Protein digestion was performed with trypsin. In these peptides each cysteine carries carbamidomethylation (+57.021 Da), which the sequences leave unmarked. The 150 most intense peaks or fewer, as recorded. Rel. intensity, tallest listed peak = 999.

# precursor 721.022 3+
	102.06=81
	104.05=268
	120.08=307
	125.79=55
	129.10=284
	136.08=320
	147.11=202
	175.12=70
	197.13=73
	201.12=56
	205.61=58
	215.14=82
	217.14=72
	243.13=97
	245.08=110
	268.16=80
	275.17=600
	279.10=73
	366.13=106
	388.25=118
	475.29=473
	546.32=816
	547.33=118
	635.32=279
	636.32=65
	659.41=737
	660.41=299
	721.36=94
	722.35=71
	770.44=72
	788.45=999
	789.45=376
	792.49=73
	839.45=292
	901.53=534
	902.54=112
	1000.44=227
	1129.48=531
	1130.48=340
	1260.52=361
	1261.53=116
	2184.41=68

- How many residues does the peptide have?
  The peptide has 19 residues.

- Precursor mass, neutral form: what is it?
  Result 2160.044 Da; calc: (m/z − 1.00728) × 3.

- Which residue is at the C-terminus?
  K, that is, lysine.

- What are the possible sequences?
  KMDFISYDEMLELASLGAK
P(correct): 0.99

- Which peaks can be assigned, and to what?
  788.45 is y8, 546.32 is y6, 659.41 is y7, 275.17 is y3, 901.53 is y9, 1129.48 is b9, 475.29 is y5, 789.45 is y8 M+1, 1260.52 is b10, 1130.48 is b9 M+1, 136.08 is imm(Y), 120.08 is imm(F), 660.41 is y7 M+1, 129.10 is y1-H2O, 635.32 is b5, 104.05 is imm(M), 1000.44 is b8, 147.11 is y1, 388.25 is y4, 547.33 is y6 M+1, 1261.53 is b10 M+1, 902.54 is y9 M+1, 245.08 is int. DE, 366.13 is int. SYD, 243.13 is int. LE, 215.14 is int. LE-CO, 102.06 is imm(E), 279.10 is int. YD, 770.44 is y8-H2O, 636.32 is b5 M+1, 201.12 is y2-NH3

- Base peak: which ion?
  The identity of the m/z 788.45 peak is y8: the last 8 residues (ELASLGAK), charge 1+.

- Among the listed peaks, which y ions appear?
  y1, y3, y4, y5, y6, y7, y8 and y9.

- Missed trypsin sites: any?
  1: after K1.